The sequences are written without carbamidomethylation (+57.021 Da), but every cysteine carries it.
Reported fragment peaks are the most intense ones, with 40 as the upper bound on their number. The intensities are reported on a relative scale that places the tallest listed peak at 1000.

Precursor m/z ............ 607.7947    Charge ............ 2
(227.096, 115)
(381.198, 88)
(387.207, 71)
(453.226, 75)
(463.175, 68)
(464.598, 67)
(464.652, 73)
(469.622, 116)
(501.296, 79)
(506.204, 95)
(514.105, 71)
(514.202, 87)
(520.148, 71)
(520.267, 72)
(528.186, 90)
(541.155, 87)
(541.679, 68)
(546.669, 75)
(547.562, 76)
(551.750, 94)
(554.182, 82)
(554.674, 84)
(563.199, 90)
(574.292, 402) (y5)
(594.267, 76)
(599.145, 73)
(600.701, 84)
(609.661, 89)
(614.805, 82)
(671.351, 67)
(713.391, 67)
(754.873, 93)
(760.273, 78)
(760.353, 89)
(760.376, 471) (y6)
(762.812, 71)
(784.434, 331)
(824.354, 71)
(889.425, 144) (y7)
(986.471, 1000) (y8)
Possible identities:
1. LDPEWGEVNR | 0.90
Modified residues: none; Formula: C53H79N15O18; Error: +1.7 ppm; Share of listed intensity explained: 39%; Protein match: Penicillin acylase (CCNA_01077, A0A0H3C741); Organism: Caulobacter vibrioides; Observed mass: 1213.575 Da; Residues the ladder does not order: L1-D2, G6-R10

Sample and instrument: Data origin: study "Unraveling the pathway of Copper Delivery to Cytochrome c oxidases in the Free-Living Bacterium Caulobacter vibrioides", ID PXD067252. Organism of origin: Caulobacter vibrioides NA1000. Experimental condition: strain: NA1000; material: whole cells. Proteolytic enzyme: trypsin. Instrument: timsTOF Pro.